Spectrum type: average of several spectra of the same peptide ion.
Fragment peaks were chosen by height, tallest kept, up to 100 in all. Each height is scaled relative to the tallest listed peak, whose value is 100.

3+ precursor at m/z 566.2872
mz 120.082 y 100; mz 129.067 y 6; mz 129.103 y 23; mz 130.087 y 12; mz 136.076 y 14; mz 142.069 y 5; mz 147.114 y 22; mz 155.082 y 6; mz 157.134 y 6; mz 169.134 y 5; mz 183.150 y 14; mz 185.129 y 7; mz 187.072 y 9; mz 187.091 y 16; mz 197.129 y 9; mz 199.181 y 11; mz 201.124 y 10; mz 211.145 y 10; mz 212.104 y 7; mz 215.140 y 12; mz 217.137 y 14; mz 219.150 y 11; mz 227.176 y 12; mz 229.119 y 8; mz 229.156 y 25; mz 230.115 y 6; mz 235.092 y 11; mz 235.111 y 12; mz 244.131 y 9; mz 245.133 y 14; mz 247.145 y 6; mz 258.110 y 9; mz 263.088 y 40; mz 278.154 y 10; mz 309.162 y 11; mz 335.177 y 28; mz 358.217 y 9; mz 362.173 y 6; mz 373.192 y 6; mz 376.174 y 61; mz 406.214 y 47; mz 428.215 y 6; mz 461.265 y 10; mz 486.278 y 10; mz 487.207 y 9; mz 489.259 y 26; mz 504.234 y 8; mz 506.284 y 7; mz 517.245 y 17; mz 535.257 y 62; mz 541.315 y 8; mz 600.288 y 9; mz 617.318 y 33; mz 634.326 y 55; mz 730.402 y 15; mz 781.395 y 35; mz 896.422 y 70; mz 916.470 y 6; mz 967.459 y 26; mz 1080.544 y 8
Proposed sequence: MMLLQLADFVEAGMK
Estimated probability: 99%
Molecular formula: C75H125N17O21S3; Monoisotopic mass: 1695.8398 Da; Explained intensity: 82%; Cleavages seen: 13 of 14; Protein: Ubiquinone biosynthesis accessory factor UbiT (ubiT, P64599); Order taken from the database: none
Ions assigned: imm(F) = 120.08 | internal-AG = 129.07 | y1-H2O = 129.10 | y1-NH3 = 130.09 | y1 = 147.11 | internal-LA-CO = 157.13 | internal-LA = 185.13 | internal-AD = 187.07 | internal-LL-CO = 199.18 | internal-VE-CO = 201.12 | internal-ML-CO = 217.14 | internal-FV-CO = 219.15 | internal-LL = 227.18 | internal-VE = 229.12 | a2 = 235.09 | internal-ML = 245.13 | internal-FV = 247.15 | internal-EAG = 258.11 | b2 = 263.09 | y2 = 278.15 | y3 = 335.18 | internal-MLL = 358.22 | internal-DFV = 362.17 | b3 = 376.17 | y4 = 406.21 | internal-QLAD = 428.22 | a4 = 461.27 | internal-MLLQ = 486.28 | b4 = 489.26 | y5-H2O = 517.25 | y5 = 535.26 | b5-NH3 = 600.29 | b5 = 617.32 | y6 = 634.33 | b6 = 730.40 | y7 = 781.40 | y8 = 896.42 | b8 = 916.47 | y9 = 967.46 | y10 = 1080.54

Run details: Source organism: Escherichia coli. Fragmentation was carried out by HCD.